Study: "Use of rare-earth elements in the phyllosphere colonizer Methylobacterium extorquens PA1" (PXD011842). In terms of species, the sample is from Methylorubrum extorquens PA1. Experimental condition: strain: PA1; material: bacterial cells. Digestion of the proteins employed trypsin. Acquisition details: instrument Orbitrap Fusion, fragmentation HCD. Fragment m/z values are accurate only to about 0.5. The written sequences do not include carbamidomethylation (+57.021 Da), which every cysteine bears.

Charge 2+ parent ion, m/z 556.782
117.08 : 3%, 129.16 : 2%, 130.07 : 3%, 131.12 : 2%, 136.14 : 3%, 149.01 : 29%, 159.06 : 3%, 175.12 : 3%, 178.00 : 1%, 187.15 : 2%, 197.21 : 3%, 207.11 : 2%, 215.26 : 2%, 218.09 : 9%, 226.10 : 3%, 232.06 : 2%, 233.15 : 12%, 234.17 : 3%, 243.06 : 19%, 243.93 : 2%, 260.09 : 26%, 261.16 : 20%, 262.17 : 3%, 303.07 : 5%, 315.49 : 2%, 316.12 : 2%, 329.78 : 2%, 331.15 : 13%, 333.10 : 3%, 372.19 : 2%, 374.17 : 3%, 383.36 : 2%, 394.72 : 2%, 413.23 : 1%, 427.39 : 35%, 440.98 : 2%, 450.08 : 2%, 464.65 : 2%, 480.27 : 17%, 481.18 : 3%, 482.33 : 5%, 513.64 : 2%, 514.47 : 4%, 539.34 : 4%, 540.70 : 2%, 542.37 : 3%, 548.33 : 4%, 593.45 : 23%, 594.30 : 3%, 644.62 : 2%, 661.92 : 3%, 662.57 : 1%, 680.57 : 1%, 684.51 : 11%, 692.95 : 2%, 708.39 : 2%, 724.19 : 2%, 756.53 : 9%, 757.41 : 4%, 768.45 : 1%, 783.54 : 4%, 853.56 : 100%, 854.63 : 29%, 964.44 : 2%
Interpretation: MQPYIFGTR (prob. 98%)
PTMs: none; Theoretical neutral mass: 1111.5485 Da; Matched intensity: 58%; Protein match: Small ribosomal subunit protein uS2 (rpsB, A9W4G3); Position in protein: 28-36
Explained peaks: y1 175.12 | y4 480.27 | y5 593.45 | y6 756.53 | y7 853.56 | y7(2+) 427.39 | b2 260.09 | b2-NH3 243.06 | immonium Y 136.14 | y4 isotope 481.18 | y5 isotope 594.30 | y6 isotope 757.41 | y7 isotope 854.63